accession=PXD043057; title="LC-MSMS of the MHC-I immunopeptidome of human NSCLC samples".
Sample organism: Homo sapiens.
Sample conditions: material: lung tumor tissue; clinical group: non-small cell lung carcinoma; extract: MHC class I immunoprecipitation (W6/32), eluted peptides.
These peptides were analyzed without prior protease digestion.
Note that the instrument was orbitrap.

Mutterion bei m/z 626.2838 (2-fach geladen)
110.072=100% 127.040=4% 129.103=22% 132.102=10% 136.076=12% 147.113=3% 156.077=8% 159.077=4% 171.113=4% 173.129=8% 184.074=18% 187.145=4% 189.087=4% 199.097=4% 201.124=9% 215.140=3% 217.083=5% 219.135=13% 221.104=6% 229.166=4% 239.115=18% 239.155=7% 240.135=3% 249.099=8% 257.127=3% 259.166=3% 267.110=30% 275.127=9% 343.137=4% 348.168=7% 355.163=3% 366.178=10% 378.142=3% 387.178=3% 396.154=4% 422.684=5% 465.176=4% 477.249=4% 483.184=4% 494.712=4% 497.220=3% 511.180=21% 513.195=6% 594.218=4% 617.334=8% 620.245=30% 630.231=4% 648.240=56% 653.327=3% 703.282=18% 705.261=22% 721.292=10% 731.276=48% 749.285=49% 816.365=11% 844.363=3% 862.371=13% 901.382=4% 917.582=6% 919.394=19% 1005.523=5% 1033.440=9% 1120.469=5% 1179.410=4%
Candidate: HEEDHTLGNSL
Probability correct: 99%
Error: +0.2 ppm
Protein match: DNA-directed RNA polymerases I and III subunit RPAC2 (POLR1D, P0DPB6)
Position in protein: 45-55
Observed mass: 1250.553 Da
Explained peaks:
| m/z | ion |
|---|---|
| 132.102 | y1 |
| 219.135 | y2 |
| 267.110 | b2 |
| 396.154 | b3 |
| 511.180 | b4 |
| 648.240 | b5 |
| 749.285 | b6 |
| 862.371 | b7 |
| 919.394 | b8 |
| 1033.440 | b9 |
| 1120.469 | b10 |
| 201.124 | y2-H2O |
| 249.099 | b2-H2O |
| 378.142 | b3-H2O |
| 630.231 | b5-H2O |
| 731.276 | b6-H2O |
| 844.363 | b7-H2O |
| 422.684 | b7-H2O 2+ |
| 901.382 | b8-H2O |
| 239.115 | a2 |
| 483.184 | a4 |
| 620.245 | a5 |
| 721.292 | a6 |
| 171.113 | LG internal |
| 187.145 | TL-CO internal |
| 215.140 | TL internal |
| 110.072 | H immonium |